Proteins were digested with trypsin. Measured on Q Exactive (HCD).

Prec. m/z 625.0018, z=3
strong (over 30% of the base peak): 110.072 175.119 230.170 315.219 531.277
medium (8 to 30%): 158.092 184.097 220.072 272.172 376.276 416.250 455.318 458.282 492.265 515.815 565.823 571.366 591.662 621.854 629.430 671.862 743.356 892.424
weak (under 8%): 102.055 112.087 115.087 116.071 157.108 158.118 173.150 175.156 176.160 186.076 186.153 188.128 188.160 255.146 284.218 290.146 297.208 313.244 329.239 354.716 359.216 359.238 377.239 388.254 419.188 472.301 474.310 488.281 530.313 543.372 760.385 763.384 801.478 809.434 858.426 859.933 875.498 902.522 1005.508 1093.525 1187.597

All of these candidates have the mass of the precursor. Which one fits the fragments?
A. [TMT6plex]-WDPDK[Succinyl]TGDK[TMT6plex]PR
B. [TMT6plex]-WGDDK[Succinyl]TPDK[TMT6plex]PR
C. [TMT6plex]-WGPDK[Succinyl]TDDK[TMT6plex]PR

A
Matches among the b and y ions: 11 for A, 5 for B and 5 for C.

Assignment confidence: fairly confident, 90%
Matched peaks: 112.087 is imm. R-17, 157.108 is y1-18, 158.092 is y1-17, 175.119 is y1, 230.170 is tag ion, 255.146 is y2-17, 272.172 is y2, 315.219 is y3^2+, 388.254 is a1, 416.250 is b1, 455.318 is internal K[TMT6plex]P, 530.313 is internal GDK[TMT6plex], 531.277 is b2, 565.823 is y7^2+, 629.430 is y3, 671.862 is y9^2+, 743.356 is b4, 801.478 is y5, 902.522 is y6